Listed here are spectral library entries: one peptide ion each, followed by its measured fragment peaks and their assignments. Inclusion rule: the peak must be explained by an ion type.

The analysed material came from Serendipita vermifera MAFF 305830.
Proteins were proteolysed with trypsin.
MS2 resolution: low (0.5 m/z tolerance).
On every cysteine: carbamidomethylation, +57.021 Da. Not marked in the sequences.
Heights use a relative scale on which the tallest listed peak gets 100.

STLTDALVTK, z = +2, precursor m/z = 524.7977
moz: 189.25 | int: 4 | annotation: b2+
moz: 248.17 | int: 3 | annotation: y2+
moz: 284.15 | int: 4 | annotation: b3-H2O+
moz: 347.25 | int: 2 | annotation: y3+
moz: 403.14 | int: 4 | annotation: b4+
moz: 430.91 | int: 14 | annotation: y8++
moz: 515.85 | int: 100 | annotation: precursor-H2O++
moz: 646.47 | int: 13 | annotation: y6+
moz: 747.45 | int: 19 | annotation: y7+
moz: 860.53 | int: 24 | annotation: y8+
Assignment confidence: 99%

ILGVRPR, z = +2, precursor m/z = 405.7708
moz: 175.10 | int: 10 | annotation: y1+
moz: 199.18 | int: 35 | annotation: a2+
moz: 227.17 | int: 14 | annotation: b2+
moz: 254.34 | int: 5 | annotation: y2-H2O+
moz: 272.28 | int: 24 | annotation: y2+
moz: 284.19 | int: 8 | annotation: b3+
moz: 292.70 | int: 33 | annotation: y5++
moz: 349.50 | int: 100 | annotation: y6++
moz: 383.48 | int: 8 | annotation: b4+
moz: 396.80 | int: 24 | annotation: precursor-H2O++
moz: 428.37 | int: 26 | annotation: y3+
moz: 429.39 | int: 7 | annotation: y3+ 13C
moz: 527.44 | int: 5 | annotation: y4+
moz: 539.48 | int: 21 | annotation: b5+
moz: 584.30 | int: 98 | annotation: y5+
moz: 585.29 | int: 18 | annotation: y5+ 13C
moz: 636.57 | int: 9 | annotation: b6+
moz: 679.45 | int: 5 | annotation: y6-H2O+
moz: 680.47 | int: 18 | annotation: y6-NH3+
moz: 681.51 | int: 9 | annotation: y6-NH3+ 13C
moz: 697.41 | int: 17 | annotation: y6+
Assignment confidence: 99%

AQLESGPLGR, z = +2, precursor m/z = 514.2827
moz: 175.00 | int: 6 | annotation: y1+
moz: 183.18 | int: 9 | annotation: b2-NH3+
moz: 200.13 | int: 11 | annotation: b2+
moz: 232.23 | int: 6 | annotation: y2+
moz: 313.30 | int: 6 | annotation: b3+
moz: 358.52 | int: 13 | annotation: y7++
moz: 414.20 | int: 17 | annotation: a4+
moz: 442.44 | int: 22 | annotation: y4+ or b4+
moz: 499.42 | int: 11 | annotation: y5+
moz: 505.38 | int: 100 | annotation: precursor-H2O++
moz: 586.30 | int: 54 | annotation: y6+ or b6+
moz: 715.44 | int: 44 | annotation: y7+
moz: 716.38 | int: 6 | annotation: y7+ 13C
moz: 828.46 | int: 73 | annotation: y8+
moz: 853.61 | int: 7 | annotation: b9+
Assignment confidence: 99%

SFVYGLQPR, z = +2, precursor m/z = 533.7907
moz: 175.24 | int: 5 | annotation: y1+
moz: 207.19 | int: 21 | annotation: a2+
moz: 235.14 | int: 23 | annotation: b2+
moz: 272.23 | int: 59 | annotation: y2+
moz: 334.26 | int: 25 | annotation: b3+
moz: 400.30 | int: 28 | annotation: y3+
moz: 416.81 | int: 40 | annotation: y7++
moz: 497.13 | int: 19 | annotation: b4+
moz: 570.42 | int: 52 | annotation: y5+
moz: 649.39 | int: 20 | annotation: b6-H2O+
moz: 650.47 | int: 4 | annotation: b6-H2O+ 13C
moz: 667.33 | int: 44 | annotation: b6+
moz: 733.39 | int: 100 | annotation: y6+
moz: 734.48 | int: 8 | annotation: y6+ 13C
moz: 777.46 | int: 12 | annotation: b7-H2O+
moz: 795.41 | int: 52 | annotation: b7+
moz: 796.31 | int: 12 | annotation: b7+ 13C
moz: 832.41 | int: 65 | annotation: y7+
moz: 833.56 | int: 14 | annotation: y7+ 13C
Assignment confidence: 99%